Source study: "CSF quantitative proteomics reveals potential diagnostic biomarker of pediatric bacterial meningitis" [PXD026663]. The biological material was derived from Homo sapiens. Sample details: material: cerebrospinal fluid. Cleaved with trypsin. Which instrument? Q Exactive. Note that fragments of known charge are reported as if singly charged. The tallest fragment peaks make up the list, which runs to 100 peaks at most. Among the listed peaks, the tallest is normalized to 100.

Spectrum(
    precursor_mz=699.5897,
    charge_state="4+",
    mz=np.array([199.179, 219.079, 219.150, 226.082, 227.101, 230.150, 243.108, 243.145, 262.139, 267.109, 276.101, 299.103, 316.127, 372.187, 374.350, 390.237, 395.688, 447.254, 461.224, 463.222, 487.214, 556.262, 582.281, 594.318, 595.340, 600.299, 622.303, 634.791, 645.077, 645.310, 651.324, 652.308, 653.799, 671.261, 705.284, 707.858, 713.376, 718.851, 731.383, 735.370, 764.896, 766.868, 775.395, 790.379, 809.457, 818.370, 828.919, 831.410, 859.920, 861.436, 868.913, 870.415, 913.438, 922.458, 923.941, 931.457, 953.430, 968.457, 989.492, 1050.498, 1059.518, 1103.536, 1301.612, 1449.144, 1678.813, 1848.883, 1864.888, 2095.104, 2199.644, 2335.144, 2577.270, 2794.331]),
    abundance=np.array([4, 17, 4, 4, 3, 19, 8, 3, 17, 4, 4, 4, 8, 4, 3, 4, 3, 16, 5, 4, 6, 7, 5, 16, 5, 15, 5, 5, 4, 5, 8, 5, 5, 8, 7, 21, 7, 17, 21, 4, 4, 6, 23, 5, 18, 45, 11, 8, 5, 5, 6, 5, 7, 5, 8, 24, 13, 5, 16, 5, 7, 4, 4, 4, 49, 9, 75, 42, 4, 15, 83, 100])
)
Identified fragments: 219.079 -> b2 | 243.108 -> int(NQ) | 243.145 -> int(GGK) | 262.139 -> y2 | 267.109 -> int(EH) | 276.101 -> b3 | 372.187 -> int(GGKE) | 390.237 -> y3 | 447.254 -> y4 | 461.224 -> b5 | 594.318 -> y5 | 622.303 -> y15^3 | 634.791 -> b11^2 | 651.324 -> y11^2 | 705.284 -> b7 | 707.858 -> y12^2 | 713.376 -> y6-H2O | 731.383 -> y6 | 790.379 -> a8 | 818.370 -> b8 | 859.920 -> b15-H2O^2 | 868.913 -> b15^2 | 913.438 -> b9-H2O | 923.941 -> y15-H2O^2 | 931.457 -> b9 | 968.457 -> b17^2 | 989.492 -> y16^2 | 1059.518 -> y9 | 1103.536 -> y18^2 | 1301.612 -> y11 | 1678.813 -> y14 | 1864.888 -> y15 | 2335.144 -> y19 | 2577.270 -> y22
Sequence: SMGGKEDLIWELLNQAQEHFGKDK + a sodium ion in place of a proton (+21.982 Da) (site open)
Estimated confidence: fairly confident, 90%
Lower-ranked matches: -
Taxon: Homo sapiens